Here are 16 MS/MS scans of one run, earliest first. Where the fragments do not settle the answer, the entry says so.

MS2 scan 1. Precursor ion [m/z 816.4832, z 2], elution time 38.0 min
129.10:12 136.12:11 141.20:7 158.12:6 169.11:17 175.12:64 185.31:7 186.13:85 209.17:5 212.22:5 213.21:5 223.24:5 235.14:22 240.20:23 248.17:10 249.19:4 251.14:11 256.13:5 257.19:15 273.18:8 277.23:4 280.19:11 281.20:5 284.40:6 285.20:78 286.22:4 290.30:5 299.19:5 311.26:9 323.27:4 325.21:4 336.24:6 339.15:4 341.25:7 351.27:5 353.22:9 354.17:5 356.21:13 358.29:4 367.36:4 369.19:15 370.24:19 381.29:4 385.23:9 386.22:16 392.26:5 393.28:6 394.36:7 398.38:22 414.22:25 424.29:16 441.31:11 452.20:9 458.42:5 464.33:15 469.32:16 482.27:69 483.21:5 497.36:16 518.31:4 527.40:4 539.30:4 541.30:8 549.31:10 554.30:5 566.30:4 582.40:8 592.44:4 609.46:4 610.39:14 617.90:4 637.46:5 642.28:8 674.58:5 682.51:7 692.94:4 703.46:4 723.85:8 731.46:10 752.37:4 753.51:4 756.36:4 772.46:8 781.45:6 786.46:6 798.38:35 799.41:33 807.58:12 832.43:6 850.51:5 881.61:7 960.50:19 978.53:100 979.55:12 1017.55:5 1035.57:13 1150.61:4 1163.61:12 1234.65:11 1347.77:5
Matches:
- GQVLAK[Carbamidomethyl]PGTIKPHTK: 70%
- anything else: 30%
Marked peaks:
248.17  y2
385.23  y3
482.27  y4
610.39  y5
978.53  y9
1163.61  y10
582.40  y10++
1234.65  y11
617.90  y11++
1347.77  y12
674.58  y12++
186.13  b2
285.20  b3
398.38  b4
469.32  b5
1150.61  b11
129.10  y1-H2O
464.33  y4-H2O
592.44  y5-H2O
169.11  b2-NH3
381.29  b4-NH3
452.20  b5-NH3
637.46  b6-NH3
158.12  a2
257.19  a3
370.24  a4
441.31  a5 or y8++
807.58  precursor-H2O++
483.21  y4 isotope
979.55  y9 isotope

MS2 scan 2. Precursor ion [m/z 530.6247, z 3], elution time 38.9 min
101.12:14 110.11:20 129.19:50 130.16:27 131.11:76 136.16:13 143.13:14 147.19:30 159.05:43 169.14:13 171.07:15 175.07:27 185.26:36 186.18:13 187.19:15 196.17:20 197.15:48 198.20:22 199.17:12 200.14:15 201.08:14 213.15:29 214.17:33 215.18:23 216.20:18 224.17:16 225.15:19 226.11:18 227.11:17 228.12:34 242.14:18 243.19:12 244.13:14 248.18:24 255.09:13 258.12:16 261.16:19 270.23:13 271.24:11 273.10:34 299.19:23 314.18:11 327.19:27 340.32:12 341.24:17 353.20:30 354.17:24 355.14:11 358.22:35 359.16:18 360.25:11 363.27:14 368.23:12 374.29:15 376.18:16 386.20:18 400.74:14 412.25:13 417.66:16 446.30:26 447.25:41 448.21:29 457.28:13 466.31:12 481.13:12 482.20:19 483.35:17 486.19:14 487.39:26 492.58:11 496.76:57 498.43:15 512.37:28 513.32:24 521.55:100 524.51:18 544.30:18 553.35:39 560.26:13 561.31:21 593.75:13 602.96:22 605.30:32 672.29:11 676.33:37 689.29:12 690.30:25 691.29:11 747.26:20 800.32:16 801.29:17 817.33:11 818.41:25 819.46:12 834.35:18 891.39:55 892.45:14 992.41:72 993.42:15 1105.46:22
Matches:
- SAGGIVLTGSAAGK[Carbamidomethyl]STR: 75%
- anything else: 25%
Marked peaks:
175.07  y1
605.30  y5
676.33  y6
834.35  y8
417.66  y8++
891.39  y9
446.30  y9++
992.41  y10
496.76  y10++
1105.46  y11
553.35  y11++
602.96  y12++
159.05  b2
273.10  b4
386.20  b5
521.55  b13++
258.12  y2-H2O
255.09  b4-H2O
131.11  a2
892.45  y9 isotope
993.42  y10 isotope

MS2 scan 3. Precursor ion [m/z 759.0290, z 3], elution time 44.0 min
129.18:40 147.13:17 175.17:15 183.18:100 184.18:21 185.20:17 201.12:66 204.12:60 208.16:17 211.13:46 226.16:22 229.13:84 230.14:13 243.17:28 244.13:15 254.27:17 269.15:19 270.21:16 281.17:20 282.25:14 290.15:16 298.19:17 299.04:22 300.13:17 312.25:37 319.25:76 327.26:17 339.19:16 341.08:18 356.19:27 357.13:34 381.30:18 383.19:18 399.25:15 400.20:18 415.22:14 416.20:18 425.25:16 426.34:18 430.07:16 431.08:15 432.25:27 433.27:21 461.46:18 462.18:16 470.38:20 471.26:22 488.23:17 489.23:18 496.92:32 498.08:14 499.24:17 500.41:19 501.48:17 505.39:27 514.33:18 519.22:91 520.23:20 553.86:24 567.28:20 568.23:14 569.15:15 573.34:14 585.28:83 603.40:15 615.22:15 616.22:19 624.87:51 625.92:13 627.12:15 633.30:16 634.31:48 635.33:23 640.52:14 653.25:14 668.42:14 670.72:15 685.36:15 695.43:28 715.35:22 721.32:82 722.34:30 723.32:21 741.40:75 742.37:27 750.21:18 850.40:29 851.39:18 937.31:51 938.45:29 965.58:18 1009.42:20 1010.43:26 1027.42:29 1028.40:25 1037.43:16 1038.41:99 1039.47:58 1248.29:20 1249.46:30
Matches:
- VENKNPGNSSPITSESN[Deamidated]SIDGK: 95%
Marked peaks:
147.13  y1
204.12  y2
319.25  y3
432.25  y4
519.22  y5
634.31  y6
721.32  y7
850.40  y8
937.31  y9
1038.41  y10
624.87  y12++
668.42  y13++
229.13  b2
471.26  b4
585.28  b5
514.33  b10++
129.18  y1-H2O
415.22  y4-NH3
211.13  b2-H2O
1009.42  b10-H2O
1010.43  b10-NH3
553.86  b11-H2O++
201.12  a2
567.28  b5-H2O or y11-H2O++
1027.42  b10 or b20-H2O++
520.23  y5 isotope
635.33  y6 isotope
722.34  y7 isotope
851.39  y8 isotope
938.45  y9 isotope
1039.47  y10 isotope

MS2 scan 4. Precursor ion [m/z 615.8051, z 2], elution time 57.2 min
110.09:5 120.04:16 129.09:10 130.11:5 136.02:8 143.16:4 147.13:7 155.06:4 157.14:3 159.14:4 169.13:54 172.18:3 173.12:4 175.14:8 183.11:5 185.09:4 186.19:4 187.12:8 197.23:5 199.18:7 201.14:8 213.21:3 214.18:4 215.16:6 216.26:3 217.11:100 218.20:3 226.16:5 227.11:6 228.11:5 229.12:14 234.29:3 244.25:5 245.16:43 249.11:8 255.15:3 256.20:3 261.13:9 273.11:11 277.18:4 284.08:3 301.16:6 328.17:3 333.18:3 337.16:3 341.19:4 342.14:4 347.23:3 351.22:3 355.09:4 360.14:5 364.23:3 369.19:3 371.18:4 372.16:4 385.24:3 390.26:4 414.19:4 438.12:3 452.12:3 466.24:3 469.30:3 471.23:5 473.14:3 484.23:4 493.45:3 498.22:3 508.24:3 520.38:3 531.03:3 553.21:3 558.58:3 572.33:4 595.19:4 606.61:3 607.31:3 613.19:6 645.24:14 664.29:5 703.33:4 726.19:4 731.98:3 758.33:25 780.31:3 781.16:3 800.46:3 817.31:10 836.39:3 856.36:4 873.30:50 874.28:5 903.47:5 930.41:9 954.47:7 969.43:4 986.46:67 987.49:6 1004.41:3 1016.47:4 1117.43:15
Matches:
- IMIDLD[Dehydrated]GTENK: 70%
- IMIDLDGT[Dehydrated]ENK: 15%
- anything else: 15%
Marked peaks (first sequence):
147.13  y1
261.13  y2
390.26  y3
645.24  y6
758.33  y7
873.30  y8
986.46  y9
1117.43  y10
245.16  b2
129.09  y1-H2O
856.36  y8-NH3
969.43  y9-NH3
227.11  b2-H2O
217.11  a2
874.28  y8 isotope
987.49  y9 isotope

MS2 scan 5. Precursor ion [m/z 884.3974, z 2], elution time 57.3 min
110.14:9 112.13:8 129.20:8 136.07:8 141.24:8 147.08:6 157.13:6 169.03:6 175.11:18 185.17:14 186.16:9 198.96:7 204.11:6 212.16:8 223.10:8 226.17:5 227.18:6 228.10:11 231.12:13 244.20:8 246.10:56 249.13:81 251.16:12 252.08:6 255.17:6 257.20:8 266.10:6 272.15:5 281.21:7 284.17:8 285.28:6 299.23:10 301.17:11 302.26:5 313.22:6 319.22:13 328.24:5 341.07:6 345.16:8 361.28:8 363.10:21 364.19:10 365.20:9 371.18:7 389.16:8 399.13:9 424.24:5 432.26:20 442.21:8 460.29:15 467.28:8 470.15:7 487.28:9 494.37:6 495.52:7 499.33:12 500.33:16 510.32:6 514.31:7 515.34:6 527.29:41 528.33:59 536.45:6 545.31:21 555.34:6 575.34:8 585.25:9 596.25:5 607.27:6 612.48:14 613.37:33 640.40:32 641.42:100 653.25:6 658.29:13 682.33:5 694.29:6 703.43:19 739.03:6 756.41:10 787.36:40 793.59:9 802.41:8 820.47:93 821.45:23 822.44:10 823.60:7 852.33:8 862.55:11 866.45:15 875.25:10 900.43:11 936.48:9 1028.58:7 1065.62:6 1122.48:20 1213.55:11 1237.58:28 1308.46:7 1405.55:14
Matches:
- M[Oxidation]TNPAN[Deamidated]GEDYIIADAR: 98%
Marked peaks:
175.11  y1
246.10  y2
361.28  y3
432.26  y4
545.31  y5
658.29  y6
821.45  y7
936.48  y8
1065.62  y9
1122.48  y10
1237.58  y11
1405.55  y13
249.13  b2
363.10  b3
460.29  b4
157.13  y1-H2O
228.10  y2-H2O
527.29  y5-H2O
640.40  y6-H2O
231.12  b2-H2O
345.16  b3-H2O
442.21  b4-H2O
514.31  b5-NH3
703.43  y13++ or b7
875.25  precursor-H2O++
136.07  Imm-Y
822.44  y7 isotope

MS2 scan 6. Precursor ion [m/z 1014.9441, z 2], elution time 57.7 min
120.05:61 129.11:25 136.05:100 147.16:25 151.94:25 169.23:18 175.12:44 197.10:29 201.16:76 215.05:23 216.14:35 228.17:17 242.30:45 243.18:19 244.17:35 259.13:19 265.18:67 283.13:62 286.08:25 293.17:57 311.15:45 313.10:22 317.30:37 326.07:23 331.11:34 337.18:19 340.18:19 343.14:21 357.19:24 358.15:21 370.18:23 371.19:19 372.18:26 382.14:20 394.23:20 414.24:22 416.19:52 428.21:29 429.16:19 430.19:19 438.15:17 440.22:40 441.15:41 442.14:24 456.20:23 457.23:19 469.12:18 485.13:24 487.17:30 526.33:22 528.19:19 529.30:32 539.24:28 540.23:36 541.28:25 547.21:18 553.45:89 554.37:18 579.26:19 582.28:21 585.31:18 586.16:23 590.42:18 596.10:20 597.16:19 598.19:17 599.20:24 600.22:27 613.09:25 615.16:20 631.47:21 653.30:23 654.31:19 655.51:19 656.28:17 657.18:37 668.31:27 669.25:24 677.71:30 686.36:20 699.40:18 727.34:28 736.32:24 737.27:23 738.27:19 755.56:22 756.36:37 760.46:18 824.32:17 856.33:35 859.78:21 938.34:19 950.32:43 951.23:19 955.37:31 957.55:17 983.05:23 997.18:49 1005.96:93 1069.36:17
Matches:
- LQN[Deamidated]GAQNEVNTDSQFYEA: 90%
- LQ[Deamidated]NGAQNEVNTDSQFYEA: 5%
Marked peaks (first sequence):
382.14  y3
529.30  y4
657.18  y5
242.30  b2
357.19  b3
414.24  b4
485.13  b5
727.34  b7
856.33  b8
955.37  b9
1069.36  b10
340.18  b3-NH3
938.34  b9-NH3
585.31  a6
699.40  a7
1005.96  precursor-H2O++
120.05  Imm-F
136.05  Imm-Y

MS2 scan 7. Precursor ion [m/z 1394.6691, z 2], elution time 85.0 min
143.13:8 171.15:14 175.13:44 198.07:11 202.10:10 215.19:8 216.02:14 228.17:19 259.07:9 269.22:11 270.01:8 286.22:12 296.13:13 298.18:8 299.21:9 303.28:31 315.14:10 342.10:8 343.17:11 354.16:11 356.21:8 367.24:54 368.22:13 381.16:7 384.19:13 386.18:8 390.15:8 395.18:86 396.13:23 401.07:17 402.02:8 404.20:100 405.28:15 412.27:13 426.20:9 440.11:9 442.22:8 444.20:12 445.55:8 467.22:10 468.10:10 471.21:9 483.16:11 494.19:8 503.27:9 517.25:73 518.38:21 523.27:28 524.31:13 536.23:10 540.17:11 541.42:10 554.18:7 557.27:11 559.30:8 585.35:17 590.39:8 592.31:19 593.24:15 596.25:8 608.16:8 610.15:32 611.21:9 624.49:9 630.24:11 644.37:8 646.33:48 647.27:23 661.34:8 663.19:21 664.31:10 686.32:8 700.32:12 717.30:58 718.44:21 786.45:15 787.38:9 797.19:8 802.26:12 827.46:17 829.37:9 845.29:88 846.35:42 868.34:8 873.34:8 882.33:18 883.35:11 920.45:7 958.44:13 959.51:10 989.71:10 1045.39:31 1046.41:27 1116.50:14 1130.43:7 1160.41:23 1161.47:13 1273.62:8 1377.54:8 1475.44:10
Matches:
- ELAVQSANSTN[Ammonia-loss]SQSDLDSIQAEITQR: 40%
- ELAVQSAN[Ammonia-loss]STNSQSDLDSIQAEITQR: 15%
- ELAVQSANSTNSQ[Ammonia-loss]SDLDSIQAEITQR: 10%
- ELAVQ[Ammonia-loss]SANSTNSQSDLDSIQAEITQR: 5%
- anything else: 30%
Marked peaks (first sequence):
175.13  y1
303.28  y2
404.20  y3
517.25  y4
646.33  y5
717.30  y6
845.29  y7
958.44  y8
1160.41  y10
1273.62  y11
541.42  b5
386.18  y3-H2O
700.32  y6-NH3
827.46  y7-H2O
296.13  b3-H2O
395.18  b4-H2O
523.27  b5-H2O
610.15  b6-H2O
882.33  b9-H2O
215.19  a2
286.22  a3
1045.39  y9 or y19++
396.13  b4-H2O isotope
405.28  y3 isotope
518.38  y4 isotope
647.27  y5 isotope
718.44  y6 isotope
846.35  y7 isotope
959.51  y8 isotope
1161.47  y10 isotope

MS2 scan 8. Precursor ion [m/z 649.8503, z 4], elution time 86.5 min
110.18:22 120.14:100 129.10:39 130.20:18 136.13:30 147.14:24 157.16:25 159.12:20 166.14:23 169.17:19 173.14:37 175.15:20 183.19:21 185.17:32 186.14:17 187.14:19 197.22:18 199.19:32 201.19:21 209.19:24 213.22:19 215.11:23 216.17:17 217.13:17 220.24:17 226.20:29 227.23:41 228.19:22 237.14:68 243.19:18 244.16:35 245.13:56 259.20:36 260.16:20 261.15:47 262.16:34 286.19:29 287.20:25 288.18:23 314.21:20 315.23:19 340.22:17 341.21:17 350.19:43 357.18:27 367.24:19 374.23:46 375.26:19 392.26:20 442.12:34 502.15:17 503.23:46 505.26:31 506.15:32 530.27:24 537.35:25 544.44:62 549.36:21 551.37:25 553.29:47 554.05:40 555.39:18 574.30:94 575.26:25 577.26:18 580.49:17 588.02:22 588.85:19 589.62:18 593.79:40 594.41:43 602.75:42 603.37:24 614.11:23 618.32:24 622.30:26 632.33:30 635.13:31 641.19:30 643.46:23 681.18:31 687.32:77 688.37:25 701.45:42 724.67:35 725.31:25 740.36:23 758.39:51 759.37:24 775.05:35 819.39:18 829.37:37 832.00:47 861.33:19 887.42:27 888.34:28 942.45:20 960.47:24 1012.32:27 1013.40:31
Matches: unknown

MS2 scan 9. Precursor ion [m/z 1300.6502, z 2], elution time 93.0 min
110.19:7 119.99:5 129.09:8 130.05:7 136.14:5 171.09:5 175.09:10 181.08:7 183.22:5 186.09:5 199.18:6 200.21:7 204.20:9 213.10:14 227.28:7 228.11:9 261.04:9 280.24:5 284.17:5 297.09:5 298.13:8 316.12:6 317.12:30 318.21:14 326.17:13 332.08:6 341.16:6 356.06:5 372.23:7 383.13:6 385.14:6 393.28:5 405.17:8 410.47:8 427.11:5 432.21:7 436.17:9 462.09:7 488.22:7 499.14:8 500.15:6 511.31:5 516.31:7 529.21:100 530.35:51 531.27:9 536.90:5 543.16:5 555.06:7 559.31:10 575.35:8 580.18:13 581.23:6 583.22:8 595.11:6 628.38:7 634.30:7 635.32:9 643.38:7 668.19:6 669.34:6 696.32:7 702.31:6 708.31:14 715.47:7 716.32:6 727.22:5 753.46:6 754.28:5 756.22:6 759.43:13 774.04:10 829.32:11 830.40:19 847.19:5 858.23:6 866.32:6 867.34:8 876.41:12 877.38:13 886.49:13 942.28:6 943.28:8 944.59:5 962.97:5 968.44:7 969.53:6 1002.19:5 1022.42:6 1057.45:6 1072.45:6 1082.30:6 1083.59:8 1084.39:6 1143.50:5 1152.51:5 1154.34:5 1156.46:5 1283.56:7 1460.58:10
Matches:
- NIMEAHGLTN[Deamidated]ANFMIINSVPDLGK: 35%
- NIMEAHGLTNAN[Deamidated]FMIINSVPDLGK: 30%
- NIMEAHGLTNANFMIIN[Deamidated]SVPDLGK: 15%
- anything else: 20%
Marked peaks (first sequence):
204.20  y2
317.12  y3
432.21  y4
529.21  y5
628.38  y6
829.32  y8
228.11  b2
488.22  b4
559.31  b5
696.32  b6
753.46  b7
866.32  b8
1082.30  b10
886.49  b16++
129.09  y1-H2O
186.09  y2-H2O
511.31  y5-H2O
341.16  b3-H2O
200.21  a2
668.19  a6
110.19  Imm-H
119.99  Imm-F

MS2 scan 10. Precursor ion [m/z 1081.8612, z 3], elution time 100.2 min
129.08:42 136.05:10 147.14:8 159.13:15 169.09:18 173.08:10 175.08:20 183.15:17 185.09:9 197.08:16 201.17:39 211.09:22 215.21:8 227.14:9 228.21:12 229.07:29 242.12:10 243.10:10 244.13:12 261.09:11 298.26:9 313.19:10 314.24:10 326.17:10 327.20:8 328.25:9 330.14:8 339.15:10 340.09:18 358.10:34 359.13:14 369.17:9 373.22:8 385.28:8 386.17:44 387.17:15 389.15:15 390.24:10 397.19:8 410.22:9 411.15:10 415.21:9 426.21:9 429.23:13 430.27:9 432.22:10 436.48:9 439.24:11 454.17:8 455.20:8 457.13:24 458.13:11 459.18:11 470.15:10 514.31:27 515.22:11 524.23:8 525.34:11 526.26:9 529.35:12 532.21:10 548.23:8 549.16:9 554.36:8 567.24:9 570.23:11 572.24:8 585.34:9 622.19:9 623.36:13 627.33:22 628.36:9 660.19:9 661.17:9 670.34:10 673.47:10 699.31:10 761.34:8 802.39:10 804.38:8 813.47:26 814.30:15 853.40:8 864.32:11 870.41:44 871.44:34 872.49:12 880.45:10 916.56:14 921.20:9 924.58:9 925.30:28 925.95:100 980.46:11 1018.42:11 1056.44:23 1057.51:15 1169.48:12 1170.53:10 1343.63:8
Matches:
- EVEVKPTDQM[Oxidation]C[Carbamidomethyl]N[Deamidated]GLPVMEIWGWIKPNR: 50%
- EVEVKPTDQ[Deamidated]M[Oxidation]C[Carbamidomethyl]NGLPVMEIWGWIKPNR: 5%
- anything else: 45%
Marked peaks (first sequence):
175.08  y1
386.17  y3
514.31  y4
627.33  y5
870.41  y7
1056.44  y8
1169.48  y9
229.07  b2
358.10  b3
457.13  b4
369.17  y3-NH3
853.40  y7-NH3
211.09  b2-H2O
340.09  b3-H2O
567.24  b5-H2O
201.17  a2
330.14  a3
429.23  a4
585.34  b5 or y9++
813.47  y6 or y13++
159.13  Imm-W
387.17  y3 isotope
515.22  y4 isotope
628.36  y5 isotope
1057.51  y8 isotope
1170.53  y9 isotope

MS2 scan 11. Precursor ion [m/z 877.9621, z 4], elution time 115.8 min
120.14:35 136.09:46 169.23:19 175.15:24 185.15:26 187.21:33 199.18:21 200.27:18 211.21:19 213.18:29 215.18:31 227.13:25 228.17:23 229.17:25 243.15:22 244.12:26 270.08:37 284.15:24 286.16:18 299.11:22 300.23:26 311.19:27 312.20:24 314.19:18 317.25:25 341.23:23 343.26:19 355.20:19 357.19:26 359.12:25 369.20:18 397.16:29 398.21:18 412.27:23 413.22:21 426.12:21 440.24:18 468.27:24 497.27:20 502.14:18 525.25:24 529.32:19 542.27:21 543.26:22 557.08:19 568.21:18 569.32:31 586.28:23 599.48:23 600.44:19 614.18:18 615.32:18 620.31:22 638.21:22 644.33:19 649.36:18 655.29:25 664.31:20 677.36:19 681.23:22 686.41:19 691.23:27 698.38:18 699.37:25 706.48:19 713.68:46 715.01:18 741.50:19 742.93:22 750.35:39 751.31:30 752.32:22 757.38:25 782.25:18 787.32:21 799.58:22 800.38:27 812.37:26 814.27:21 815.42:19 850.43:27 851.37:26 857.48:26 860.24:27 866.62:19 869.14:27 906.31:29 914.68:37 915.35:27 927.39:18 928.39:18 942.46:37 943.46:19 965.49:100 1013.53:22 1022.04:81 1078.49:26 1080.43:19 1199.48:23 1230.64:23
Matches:
- SSLLNALLGLQNEILTN[Deamidated]DVSNVSGLGQHTTTAAR: 90%
- SSLLNALLGLQNEILTNDVSN[Deamidated]VSGLGQHTTTAAR: 5%
Marked peaks (first sequence):
317.25  y3
620.31  y6
757.38  y7
942.46  y9
750.35  y15++
857.48  y17++
914.68  y18++
965.49  y19++
1022.04  y20++
1078.49  y21++
586.28  b6
699.37  b7
812.37  b8
229.17  y2-NH3
270.08  b3-H2O
497.27  b5-H2O
569.32  b6-NH3
175.15  y1 or b2
1199.48  y12 or b23++
943.46  y9 isotope

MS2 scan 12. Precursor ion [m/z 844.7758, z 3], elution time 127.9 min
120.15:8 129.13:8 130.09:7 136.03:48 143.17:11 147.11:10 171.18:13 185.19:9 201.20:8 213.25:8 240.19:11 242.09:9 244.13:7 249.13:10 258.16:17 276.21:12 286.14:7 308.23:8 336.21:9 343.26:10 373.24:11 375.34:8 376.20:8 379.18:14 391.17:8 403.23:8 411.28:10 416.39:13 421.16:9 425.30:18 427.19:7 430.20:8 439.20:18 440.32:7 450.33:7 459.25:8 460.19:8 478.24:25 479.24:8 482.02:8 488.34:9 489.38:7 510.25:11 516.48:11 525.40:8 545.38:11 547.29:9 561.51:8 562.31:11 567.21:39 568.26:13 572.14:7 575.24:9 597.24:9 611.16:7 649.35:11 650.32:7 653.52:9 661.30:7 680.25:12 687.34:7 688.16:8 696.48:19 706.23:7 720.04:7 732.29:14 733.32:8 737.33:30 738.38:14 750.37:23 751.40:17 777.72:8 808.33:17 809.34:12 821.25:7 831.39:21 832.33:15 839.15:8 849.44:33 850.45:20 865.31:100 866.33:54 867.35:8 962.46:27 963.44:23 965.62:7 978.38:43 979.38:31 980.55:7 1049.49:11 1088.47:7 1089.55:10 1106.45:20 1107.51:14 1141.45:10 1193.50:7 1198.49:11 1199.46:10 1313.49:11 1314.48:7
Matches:
- AVAHVGNTVISGLN[Deamidated]GYIGAGIGAYEK: 98%
Marked peaks:
147.11  y1
276.21  y2
439.20  y3
510.25  y4
567.21  y5
680.25  y6
737.33  y7
808.33  y8
865.31  y9
978.38  y10
1141.45  y11
1198.49  y12
1313.49  y13
171.18  b2
242.09  b3
379.18  b4
478.24  b5
649.35  b7
750.37  b8
849.44  b9
425.30  b9++
962.46  b10
482.02  b10++
1049.49  b11
525.40  b11++
1106.45  b12
696.48  b15++
1193.50  b25++
421.16  y3-H2O
732.29  b8-H2O
831.39  b9-H2O
1088.47  b12-H2O
1089.55  b12-NH3
687.34  b15-H2O++
136.03  Imm-Y
440.32  y3 isotope
479.24  b5 isotope
568.26  y5 isotope
738.38  y7 isotope
850.45  b9 isotope
866.33  y9 isotope
979.38  y10 isotope
1107.51  b12 isotope
1199.46  y12 isotope
1314.48  y13 isotope

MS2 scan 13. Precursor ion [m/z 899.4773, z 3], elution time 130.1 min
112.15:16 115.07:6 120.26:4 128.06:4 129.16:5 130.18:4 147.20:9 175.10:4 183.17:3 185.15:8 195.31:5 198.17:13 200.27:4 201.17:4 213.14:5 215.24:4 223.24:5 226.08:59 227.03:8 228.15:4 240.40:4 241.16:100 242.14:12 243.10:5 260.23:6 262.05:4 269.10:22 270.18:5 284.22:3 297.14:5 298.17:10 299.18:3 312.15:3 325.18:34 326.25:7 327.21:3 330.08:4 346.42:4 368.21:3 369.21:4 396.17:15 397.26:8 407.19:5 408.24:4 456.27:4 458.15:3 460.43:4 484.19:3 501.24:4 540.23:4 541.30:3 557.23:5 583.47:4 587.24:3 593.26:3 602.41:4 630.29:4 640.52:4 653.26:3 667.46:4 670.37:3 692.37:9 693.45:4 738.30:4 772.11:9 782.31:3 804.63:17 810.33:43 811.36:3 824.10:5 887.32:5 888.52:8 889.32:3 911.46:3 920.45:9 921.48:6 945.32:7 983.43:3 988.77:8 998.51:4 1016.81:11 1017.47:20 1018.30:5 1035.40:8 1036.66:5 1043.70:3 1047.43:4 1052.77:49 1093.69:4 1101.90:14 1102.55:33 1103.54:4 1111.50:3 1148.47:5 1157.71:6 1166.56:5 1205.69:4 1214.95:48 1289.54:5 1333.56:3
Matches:
- [Delta:H(2)C(2)]-EIPQVAGSLEEALNALDLDREFLK: 85%
- anything else: 15%
Marked peaks:
147.20  y1
260.23  y2
407.19  y3
692.37  y5
920.45  y7
1035.40  y8
1148.47  y9
1333.56  y11
824.10  y14++
888.52  y15++
988.77  y17++
1016.81  y18++
1052.77  y19++
1102.55  y20++
1214.95  y22++
810.33  y22+++
269.10  b2
593.26  b5
128.06  a1
241.16  a2
693.45  y5 isotope

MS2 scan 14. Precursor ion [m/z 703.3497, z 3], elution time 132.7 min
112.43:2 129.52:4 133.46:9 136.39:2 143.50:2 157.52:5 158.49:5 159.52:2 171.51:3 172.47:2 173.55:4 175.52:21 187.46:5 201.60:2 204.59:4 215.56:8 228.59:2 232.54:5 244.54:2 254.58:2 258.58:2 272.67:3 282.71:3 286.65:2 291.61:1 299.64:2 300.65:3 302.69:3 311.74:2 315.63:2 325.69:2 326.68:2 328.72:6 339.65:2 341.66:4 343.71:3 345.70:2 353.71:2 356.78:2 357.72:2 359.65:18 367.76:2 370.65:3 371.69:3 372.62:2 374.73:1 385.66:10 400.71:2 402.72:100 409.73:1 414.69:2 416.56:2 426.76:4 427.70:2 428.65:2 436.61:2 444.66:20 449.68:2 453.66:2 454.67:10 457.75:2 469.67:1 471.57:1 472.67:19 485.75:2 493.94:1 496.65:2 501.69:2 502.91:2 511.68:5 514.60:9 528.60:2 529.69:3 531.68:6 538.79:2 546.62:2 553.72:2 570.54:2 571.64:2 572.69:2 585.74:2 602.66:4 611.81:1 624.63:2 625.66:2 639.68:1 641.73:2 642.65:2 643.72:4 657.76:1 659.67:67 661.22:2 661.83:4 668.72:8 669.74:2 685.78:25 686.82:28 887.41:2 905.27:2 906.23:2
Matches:
- KEITGQDDYC[Carbamidomethyl]KIIVDGPR[Deamidated]: 45%
- KEITGQ[Deamidated]DDYC[Carbamidomethyl]KIIVDGPR: 5%
- anything else: 50%
Marked peaks (first sequence):
385.66  y7++
668.72  y11++
444.66  b8++

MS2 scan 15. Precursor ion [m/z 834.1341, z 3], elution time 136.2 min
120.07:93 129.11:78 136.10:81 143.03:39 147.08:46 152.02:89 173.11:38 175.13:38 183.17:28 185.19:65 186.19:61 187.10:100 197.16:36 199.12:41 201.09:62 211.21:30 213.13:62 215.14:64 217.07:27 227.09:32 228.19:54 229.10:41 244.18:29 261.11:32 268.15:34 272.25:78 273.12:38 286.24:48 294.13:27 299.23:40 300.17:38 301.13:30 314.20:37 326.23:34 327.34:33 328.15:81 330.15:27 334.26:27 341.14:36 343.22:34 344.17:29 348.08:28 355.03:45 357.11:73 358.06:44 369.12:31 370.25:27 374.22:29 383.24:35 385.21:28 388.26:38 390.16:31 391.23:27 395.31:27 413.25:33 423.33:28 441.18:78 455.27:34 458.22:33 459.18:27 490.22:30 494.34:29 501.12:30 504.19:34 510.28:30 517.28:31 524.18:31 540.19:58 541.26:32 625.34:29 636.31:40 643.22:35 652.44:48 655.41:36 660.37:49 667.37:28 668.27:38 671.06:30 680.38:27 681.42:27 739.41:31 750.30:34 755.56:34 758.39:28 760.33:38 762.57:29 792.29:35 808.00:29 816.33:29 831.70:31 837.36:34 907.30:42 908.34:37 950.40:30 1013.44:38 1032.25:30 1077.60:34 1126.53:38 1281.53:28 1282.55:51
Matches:
- EAAELLGISTATITQWVLEGRLK isolated at M+1: 40%
- DVDQILKRAQVRPLAVGVHNDR isolated at M+1: 25%
- anything else: 35%
Marked peaks (first sequence):
147.08  y1
501.12  y8++
758.39  y13++
625.34  y17+++
201.09  b2
272.25  b3
636.31  b13++
750.30  b15++
129.11  y1-H2O
455.27  y4-H2O
183.17  b2-H2O
173.11  a2
244.18  a3

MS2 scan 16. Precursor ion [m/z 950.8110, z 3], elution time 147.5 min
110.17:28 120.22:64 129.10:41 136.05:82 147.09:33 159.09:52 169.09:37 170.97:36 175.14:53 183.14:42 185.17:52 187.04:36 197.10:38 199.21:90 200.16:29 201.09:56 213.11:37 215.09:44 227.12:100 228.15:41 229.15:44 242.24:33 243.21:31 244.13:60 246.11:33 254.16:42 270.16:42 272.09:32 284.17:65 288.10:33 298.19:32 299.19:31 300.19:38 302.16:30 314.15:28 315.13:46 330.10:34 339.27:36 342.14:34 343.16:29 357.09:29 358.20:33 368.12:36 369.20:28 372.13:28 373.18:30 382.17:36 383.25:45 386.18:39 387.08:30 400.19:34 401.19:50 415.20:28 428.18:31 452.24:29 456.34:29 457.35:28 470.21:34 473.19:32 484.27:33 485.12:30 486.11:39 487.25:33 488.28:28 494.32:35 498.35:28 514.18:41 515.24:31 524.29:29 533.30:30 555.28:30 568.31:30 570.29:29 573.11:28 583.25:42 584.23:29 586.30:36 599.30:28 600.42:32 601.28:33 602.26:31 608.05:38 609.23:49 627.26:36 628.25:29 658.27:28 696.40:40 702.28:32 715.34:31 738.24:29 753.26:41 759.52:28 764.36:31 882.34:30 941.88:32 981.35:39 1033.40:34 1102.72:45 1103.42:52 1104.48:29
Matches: no reliable match

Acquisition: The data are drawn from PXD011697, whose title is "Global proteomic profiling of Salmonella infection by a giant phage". The sample was prepared from Salmonella phage SPN3US. Recorded for this sample: material: cells; medium: M9CA medium with glucose. The proteins were cleaved with trypsin. Spectra from Orbitrap Fusion Lumos. The fragment scans are low resolution (about ±0.5 m/z).